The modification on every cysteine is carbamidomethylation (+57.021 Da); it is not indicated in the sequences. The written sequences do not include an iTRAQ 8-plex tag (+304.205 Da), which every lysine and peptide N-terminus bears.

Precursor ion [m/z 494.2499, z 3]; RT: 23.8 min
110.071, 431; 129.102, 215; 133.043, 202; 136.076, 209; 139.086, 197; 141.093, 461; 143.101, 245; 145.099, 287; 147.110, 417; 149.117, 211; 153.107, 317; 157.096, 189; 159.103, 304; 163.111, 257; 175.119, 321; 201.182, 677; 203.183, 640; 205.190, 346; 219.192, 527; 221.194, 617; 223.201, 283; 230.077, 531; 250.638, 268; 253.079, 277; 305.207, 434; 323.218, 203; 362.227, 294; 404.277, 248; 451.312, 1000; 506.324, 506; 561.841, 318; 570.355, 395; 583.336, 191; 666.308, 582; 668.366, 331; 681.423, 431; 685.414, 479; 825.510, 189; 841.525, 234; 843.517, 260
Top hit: GCSGFGCK
Certainty: 0.90
Formula: C48[13C]14H101N17[15N]2O18S2
Precursor error: -9.8 ppm
Share of listed intensity explained: 15%
Backbone bonds with an ion: 3 of 7
From protein: Uncharacterized protein (C7M84_006141, A0A3R7PS80)
Residues: 187-194
Taxon: Penaeus vannamei
Precursor neutral mass: 1479.728 Da
Order taken from the database: G1-G4, G6-C7
Fragment assignments:
* 133.04 = immonium C(cam)
* 451.31 = y1
* 666.31 = b4
* 668.37 = y3

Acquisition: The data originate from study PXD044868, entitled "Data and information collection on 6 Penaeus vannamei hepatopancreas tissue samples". organism=Penaeus vannamei. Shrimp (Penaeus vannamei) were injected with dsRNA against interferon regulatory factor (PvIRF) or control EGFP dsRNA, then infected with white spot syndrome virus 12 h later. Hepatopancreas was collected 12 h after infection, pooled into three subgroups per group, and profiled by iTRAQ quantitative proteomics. Sample conditions: material: hepatopancreas; treatment: white spot syndrome virus infection; time: 12 h post infection. The protease used was trypsin. Spectra were acquired on Q Exactive HF.